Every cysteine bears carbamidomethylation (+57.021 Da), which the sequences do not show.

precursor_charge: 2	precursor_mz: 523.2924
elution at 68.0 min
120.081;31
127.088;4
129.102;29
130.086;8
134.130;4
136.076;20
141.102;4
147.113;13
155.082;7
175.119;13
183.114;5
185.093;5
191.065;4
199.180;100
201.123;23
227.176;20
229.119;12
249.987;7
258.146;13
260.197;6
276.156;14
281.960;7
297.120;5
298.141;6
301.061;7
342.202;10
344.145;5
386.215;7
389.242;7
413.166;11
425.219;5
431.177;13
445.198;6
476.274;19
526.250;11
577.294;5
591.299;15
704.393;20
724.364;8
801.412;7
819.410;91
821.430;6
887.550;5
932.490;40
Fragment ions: [(147.113, "y1"), (276.156, "y2"), (389.242, "y3"), (476.274, "y4"), (591.299, "y5"), (819.410, "y7"), (932.490, "y8"), (227.176, "b2"), (342.202, "b3"), (129.102, "y1-H2O"), (130.086, "y1-NH3"), (258.146, "y2-H2O"), (199.180, "a2"), (183.114, "internal SL-H2O"), (201.123, "internal SL"), (229.119, "internal LD"), (344.145, "internal DID"), (431.177, "internal DIDS")]
Assignment: ILDIDSLEK 0.99
Mass error: -0.0 ppm
Bond coverage: 8 of 8
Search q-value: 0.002
Measured neutral mass: 1044.570 Da
Order not fixed by the main ion series: none

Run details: Peptides were generated by digestion with trypsin. Measured on Q Exactive HF.